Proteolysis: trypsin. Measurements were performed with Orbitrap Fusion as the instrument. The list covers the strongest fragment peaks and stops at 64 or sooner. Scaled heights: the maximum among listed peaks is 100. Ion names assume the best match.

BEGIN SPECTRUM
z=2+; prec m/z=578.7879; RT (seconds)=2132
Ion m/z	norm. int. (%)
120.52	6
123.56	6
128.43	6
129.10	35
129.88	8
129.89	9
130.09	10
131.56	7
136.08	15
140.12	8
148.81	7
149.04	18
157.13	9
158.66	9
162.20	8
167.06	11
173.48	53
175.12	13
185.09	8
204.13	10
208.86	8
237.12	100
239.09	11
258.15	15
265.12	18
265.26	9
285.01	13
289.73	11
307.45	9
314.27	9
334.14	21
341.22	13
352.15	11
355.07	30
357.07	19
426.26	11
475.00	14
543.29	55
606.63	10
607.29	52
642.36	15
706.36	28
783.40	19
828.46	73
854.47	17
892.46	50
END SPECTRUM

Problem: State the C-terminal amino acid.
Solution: Arginine, R.

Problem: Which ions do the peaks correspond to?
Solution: 175.12 is y1, 607.29 is y5, 706.36 is y6, 892.46 is y8, 265.12 is b2, 352.15 is b3, 543.29 is y5-CH4SO, 642.36 is y6-CH4SO, 828.46 is y8-CH4SO, 334.14 is b3-H2O, 237.12 is a2, 136.08 is imm Y

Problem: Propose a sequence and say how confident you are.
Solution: TYSVVPM(+15.99)TSR
Estimated confidence: 99%